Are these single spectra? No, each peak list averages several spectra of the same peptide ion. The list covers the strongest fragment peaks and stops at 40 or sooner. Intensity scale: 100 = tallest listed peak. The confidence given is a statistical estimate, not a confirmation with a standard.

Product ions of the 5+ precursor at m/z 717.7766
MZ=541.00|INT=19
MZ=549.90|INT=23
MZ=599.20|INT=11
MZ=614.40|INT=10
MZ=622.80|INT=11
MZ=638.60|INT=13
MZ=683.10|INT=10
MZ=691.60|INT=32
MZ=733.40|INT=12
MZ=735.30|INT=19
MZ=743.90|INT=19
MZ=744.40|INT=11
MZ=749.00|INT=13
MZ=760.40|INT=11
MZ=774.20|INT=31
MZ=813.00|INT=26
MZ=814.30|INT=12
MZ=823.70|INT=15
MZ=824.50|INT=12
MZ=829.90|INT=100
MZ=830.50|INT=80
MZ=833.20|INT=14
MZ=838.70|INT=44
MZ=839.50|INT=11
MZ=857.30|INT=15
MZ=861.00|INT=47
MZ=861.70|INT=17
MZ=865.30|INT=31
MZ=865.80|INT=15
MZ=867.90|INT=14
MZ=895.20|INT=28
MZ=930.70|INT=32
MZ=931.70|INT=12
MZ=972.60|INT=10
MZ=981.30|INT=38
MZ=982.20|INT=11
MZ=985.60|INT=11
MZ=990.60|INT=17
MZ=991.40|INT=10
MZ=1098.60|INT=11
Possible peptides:
1. KQVEEAGDKLPADDKTAIESALTALETALKGEDK, probability 90%
Modified residues: none
Formula: C153H258N40O58
Bonds covered: 13 of 33
Protein match: Chaperone protein DnaK (dnaK, P0A6Y8)
Protein positions: 548-581
Organism: Escherichia coli
Order not shown by the fragments: K1-E5, A6-D8, P11-D13, E19-L22, T23-L25, E26-T27, A28-K34
Fragment assignments:
MZ=541.00|INT=19 [none]
MZ=549.90|INT=23 [b10^2]
MZ=599.20|INT=11 [none]
MZ=614.40|INT=10 [b5]
MZ=622.80|INT=11 [none]
MZ=638.60|INT=13 [y12^2]
MZ=683.10|INT=10 [none]
MZ=691.60|INT=32 [b13^2]
MZ=733.40|INT=12 [none]
MZ=735.30|INT=19 [none]
MZ=743.90|INT=19 [none]
MZ=744.40|INT=11 [none]
MZ=749.00|INT=13 [b14^2]
MZ=760.40|INT=11 [y7]
MZ=774.20|INT=31 [y15^2 or y22^3]
MZ=813.00|INT=26 [b15^2]
MZ=814.30|INT=12 [none]
MZ=823.70|INT=15 [none]
MZ=824.50|INT=12 [none]
MZ=829.90|INT=100 [y24^3]
MZ=830.50|INT=80 [none]
MZ=833.20|INT=14 [none]
MZ=838.70|INT=44 [y16^2]
MZ=839.50|INT=11 [none]
MZ=857.30|INT=15 [b8]
MZ=861.00|INT=47 [none]
MZ=861.70|INT=17 [none]
MZ=865.30|INT=31 [none]
MZ=865.80|INT=15 [none]
MZ=867.90|INT=14 [none]
MZ=895.20|INT=28 [y17^2]
MZ=930.70|INT=32 [y18^2]
MZ=931.70|INT=12 [none]
MZ=972.60|INT=10 [none]
MZ=981.30|INT=38 [y19^2]
MZ=982.20|INT=11 [none]
MZ=985.60|INT=11 [b9]
MZ=990.60|INT=17 [y9]
MZ=991.40|INT=10 [y9 M+1]
MZ=1098.60|INT=11 [b10]

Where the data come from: The sample comes from Escherichia coli. The experiment used CID for fragmentation. Expect fragment mass errors of up to 0.5 m/z.